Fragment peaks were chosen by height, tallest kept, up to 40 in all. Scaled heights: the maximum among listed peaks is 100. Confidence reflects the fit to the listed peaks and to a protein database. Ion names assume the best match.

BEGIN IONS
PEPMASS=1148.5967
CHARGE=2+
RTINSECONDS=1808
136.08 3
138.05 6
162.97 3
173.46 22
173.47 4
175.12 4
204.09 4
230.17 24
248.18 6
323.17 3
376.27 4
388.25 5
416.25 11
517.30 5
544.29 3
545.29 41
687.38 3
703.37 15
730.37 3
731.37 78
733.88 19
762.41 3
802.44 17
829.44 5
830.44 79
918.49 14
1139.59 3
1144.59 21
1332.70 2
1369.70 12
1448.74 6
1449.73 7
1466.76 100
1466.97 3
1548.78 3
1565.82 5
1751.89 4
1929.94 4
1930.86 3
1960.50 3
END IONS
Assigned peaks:
mz,ion
175.12,y1 +R
762.41,y8
918.49,y10 +GV
1144.59,y12 +PE
1369.70,y14 +PQ
1466.76,y15 +P
733.88,y15++
1565.82,y16 +V
1751.89,y17 +W
416.25,b1 +(tmt)-W
545.29,b2 +E
731.37,b3 +W
830.44,b4 +V
687.38,y7-H2O
1448.74,y15-H2O
1449.73,y15-NH3
388.25,a1
517.30,a2
703.37,a3
802.44,a4
1139.59,precursor-H2O++
323.17,internal PPQ
230.17,tag ion
Shortlist:
1. (tmt)-WEWVPPQPEGVGSGISVSR, probability 0.99
Modified residues: a TMT 6/10/11-plex tag on the N-terminus | Error: -2.7 ppm | Explained intensity: 85% | Backbone bonds with an ion: 9 of 18 | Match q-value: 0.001 | From protein: Putative suppressor of profilin protein (CTHT_0036620, G0S7K3) | Position in protein: 794-812 | Protein's organism: Chaetomium thermophilum | Observed mass: 2295.179 Da

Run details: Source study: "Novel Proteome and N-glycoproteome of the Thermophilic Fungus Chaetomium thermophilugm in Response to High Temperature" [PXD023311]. The sample comes from Thermochaetoides thermophila. Sample conditions: strain: CGMCC 3.17990; material: mycelium; medium: CCM medium; time: 3 days growth; temperature: 30, 50 and 55 °C mixed in one TMT set; fraction: 9. Proteolysis was carried out with trypsin. The measurements used Q Exactive Plus as the mass spectrometer and HCD for fragmentation.